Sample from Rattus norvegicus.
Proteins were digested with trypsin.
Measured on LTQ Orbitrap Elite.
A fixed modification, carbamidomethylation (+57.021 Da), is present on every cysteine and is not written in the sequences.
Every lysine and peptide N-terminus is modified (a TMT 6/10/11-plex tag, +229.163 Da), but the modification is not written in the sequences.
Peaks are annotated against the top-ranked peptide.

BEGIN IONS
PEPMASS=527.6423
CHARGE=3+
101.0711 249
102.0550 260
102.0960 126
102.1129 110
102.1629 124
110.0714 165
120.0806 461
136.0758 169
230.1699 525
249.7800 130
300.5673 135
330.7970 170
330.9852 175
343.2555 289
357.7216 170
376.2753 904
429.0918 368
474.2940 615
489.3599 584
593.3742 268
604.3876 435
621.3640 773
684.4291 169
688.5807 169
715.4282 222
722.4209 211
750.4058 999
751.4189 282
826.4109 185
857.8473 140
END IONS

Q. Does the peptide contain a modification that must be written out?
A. No, none to report.

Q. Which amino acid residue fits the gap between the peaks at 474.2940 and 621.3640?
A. The residue matching the gap of 147.0700 is phenylalanine (F), residue mass 147.0684.

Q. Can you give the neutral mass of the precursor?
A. The expression (m/z − 1.00728) × 3 evaluates to 1579.905 Da.

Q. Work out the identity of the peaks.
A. 101.0711 [Imm-Q], 102.0550 [Imm-E], 120.0806 [Imm-F], 230.1699 [intact tag], 343.2555 [b1], 357.7216 [y4-H2O 2+], 376.2753 [y1], 474.2940 [b2], 489.3599 [y2], 593.3742 [a3], 604.3876 [y3], 621.3640 [b3], 750.4058 [b4]

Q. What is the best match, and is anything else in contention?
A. IMFEVQDLK (near certain, 99%)

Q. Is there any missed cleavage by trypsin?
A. None.

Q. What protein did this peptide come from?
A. Cytoplasmic dynein 1 heavy chain 1 (Dync1h1, P38650), residues 2339 to 2347 (not unique: other genes encoding it, 1).

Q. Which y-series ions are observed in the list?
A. y1, y2 and y3.

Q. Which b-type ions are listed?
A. b1, b2, b3 and b4.